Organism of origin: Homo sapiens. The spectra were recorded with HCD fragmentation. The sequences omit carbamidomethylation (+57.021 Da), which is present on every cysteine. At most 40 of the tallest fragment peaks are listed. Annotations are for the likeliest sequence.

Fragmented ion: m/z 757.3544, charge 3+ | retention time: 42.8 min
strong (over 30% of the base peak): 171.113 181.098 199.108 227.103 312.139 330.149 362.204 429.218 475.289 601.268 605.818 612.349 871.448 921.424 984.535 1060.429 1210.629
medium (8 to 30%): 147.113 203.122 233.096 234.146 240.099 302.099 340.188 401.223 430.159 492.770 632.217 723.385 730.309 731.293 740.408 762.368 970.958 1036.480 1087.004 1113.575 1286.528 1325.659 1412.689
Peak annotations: 147.113 (y1 +K); 234.146 (y2 +S); 362.204 (y4 +GA); 475.289 (y5 +L); 612.349 (y6 +H); 740.408 (y7 +Q); 871.448 (y8 +M); 984.535 (y9 +L); 492.770 (y9++); 1113.575 (y10 +E); 1210.629 (y11 +P); 605.818 (y11++); 1325.659 (y12 +D); 1412.689 (y13 +S); 921.424 (y17++); 970.958 (y18++ +V); 1036.480 (y19++ +M); 1087.004 (y20++ +T); 199.108 (b2 +PT); 330.149 (b3 +M); 429.218 (b4 +V); 601.268 (b6 +GD); 730.309 (b7 +E); 1060.429 (b10 +QSD); 1286.528 (b12 +PE); 723.385 (y7-NH3); 762.368 (y14-NH3++); 181.098 (b2-H2O); 312.139 (b3-H2O); 171.113 (a2); 401.223 (a4); 227.103 (internal PE); 233.096 (internal TM); 302.099 (internal GDE); 340.188 (internal PEL); 430.159 (internal GDEQ)
Best candidate: PTMVGDEQSDPELMQHLGASK, probability 99%
Mods: none | Monoisotopic mass: 2269.0355 Da | Intensity explained: 96% | Bond coverage: 18 of 20 | Protein match: GTP cyclohydrolase 1 feedback regulatory protein (GCHFR, P30047) | Location: 16-36 | Taxon: Homo sapiens